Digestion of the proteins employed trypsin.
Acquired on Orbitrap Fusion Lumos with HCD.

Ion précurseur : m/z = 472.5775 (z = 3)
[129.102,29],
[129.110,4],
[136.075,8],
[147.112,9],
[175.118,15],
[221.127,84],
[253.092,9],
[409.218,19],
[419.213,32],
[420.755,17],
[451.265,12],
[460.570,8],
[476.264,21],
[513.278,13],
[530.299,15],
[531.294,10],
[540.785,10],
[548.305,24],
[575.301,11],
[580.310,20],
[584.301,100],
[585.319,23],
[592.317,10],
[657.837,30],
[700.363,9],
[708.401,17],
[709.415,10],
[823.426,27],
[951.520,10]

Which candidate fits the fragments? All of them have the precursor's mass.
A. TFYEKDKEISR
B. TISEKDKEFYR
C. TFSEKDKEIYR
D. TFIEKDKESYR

The answer is C, TFSEKDKEIYR. Counting the matched b and y ions gives 3 for A, 2 for B, 10 for C and 3 for D.

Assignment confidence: 99%
Identified fragments: 136.075 immonium Y | 175.118 y1+ | 221.127 a2+ | 451.265 y3+ | 476.264 y7++ | 540.785 y8++ | 575.301 y9-H2O++ | 580.310 y4+ | 584.301 y9++ | 657.837 y10++ | 708.401 y5+ | 823.426 y6+ | 951.520 y7+